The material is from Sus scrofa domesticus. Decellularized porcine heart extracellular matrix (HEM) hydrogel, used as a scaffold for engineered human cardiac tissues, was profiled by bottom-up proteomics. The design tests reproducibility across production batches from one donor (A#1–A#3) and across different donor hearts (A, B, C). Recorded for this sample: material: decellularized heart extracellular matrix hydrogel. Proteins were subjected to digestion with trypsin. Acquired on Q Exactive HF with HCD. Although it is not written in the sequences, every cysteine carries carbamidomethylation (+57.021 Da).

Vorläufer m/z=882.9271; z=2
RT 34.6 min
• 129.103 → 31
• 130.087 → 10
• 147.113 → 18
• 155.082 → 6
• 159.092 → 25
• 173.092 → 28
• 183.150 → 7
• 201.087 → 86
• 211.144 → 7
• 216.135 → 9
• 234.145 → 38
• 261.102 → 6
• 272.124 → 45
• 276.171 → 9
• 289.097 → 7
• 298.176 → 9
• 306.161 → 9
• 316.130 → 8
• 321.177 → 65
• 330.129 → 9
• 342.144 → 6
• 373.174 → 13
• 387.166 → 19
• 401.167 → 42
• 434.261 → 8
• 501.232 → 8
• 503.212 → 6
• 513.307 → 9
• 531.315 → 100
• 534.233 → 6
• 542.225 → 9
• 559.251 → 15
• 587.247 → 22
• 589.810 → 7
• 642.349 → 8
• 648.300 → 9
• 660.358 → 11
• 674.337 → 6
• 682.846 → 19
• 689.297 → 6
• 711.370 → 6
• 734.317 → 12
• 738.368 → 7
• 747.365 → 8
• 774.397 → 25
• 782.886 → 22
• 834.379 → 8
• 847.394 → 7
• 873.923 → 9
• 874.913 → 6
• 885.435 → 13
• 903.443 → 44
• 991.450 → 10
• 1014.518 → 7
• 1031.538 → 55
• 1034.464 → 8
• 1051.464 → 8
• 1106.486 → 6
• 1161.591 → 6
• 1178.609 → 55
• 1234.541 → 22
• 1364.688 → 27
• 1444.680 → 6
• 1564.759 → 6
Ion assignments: y1 = 147.113; y2 = 234.145; y3 = 321.177; y4 = 434.261; y5 = 531.315; y6 = 660.358; y7 = 774.397; y8 = 903.443; y9 = 1031.538; y10 = 1178.609; y10²⁺ = 589.810; y11 = 1364.688; y11²⁺ = 682.846; y12²⁺ = 747.365; y13 = 1564.759; y13²⁺ = 782.886; b2 = 201.087; b3 = 272.124; b4 = 401.167; b5 = 587.247; b6 = 734.317; b8 = 991.450; b10 = 1234.541; b12 = 1444.680; y1-H2O = 129.103; y1-NH3 = 130.087; y2-H2O = 216.135; y5-H2O = 513.307; y6-H2O = 642.349; y8-H2O = 885.435; y9-NH3 = 1014.518; y10-NH3 = 1161.591; y11-NH3²⁺ = 674.337; y12-H2O²⁺ = 738.368; a2 = 173.092; a4 = 373.174; a5 = 559.251; p-H2O²⁺ = 873.923; PL-CO internal = 183.150; PL internal = 211.144; FK internal = 276.171; PLS internal = 298.176; EW internal = 316.130; EAE internal = 330.129; AEW internal = 387.166; KENE internal = 501.232; AEWF internal = 534.233; immonium W = 159.092
Call: AEAEWFKENEPLSSK
Probability correct: 0.99
PTMs: none
Chemical formula: C79H117N19O27
Intensity explained: 90%
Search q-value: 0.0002
Observed mass: 1763.840 Da